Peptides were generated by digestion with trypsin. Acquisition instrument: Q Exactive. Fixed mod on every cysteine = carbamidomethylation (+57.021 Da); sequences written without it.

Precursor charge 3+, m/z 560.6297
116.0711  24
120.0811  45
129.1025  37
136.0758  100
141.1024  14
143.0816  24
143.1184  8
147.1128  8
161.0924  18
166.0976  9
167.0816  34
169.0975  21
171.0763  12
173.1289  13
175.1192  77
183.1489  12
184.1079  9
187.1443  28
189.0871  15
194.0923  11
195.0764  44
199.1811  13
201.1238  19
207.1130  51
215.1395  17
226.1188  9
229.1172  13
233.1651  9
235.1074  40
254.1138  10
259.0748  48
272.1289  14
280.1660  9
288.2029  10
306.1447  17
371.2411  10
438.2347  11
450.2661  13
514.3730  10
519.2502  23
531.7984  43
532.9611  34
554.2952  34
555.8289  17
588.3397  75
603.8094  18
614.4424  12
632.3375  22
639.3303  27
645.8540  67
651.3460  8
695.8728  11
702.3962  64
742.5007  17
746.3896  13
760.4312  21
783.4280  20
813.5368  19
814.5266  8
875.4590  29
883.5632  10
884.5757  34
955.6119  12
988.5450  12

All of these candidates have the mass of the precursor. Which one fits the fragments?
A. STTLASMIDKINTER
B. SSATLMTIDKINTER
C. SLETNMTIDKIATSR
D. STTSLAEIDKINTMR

A
Ion matches (b and y): 12 for A, 7 for B, 2 for C and 4 for D.

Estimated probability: 90%
Labelled peaks:
y1 175.1192
y7 875.4590
y11++ 639.3303
y4 519.2502
y5 632.3375
y6 760.4312
a2 161.0924
y10++ 603.8094
b2 189.0871
y13++ 746.3896
y8 988.5450
b2-H2O 171.0763
y12++ 695.8728
y7++ 438.2347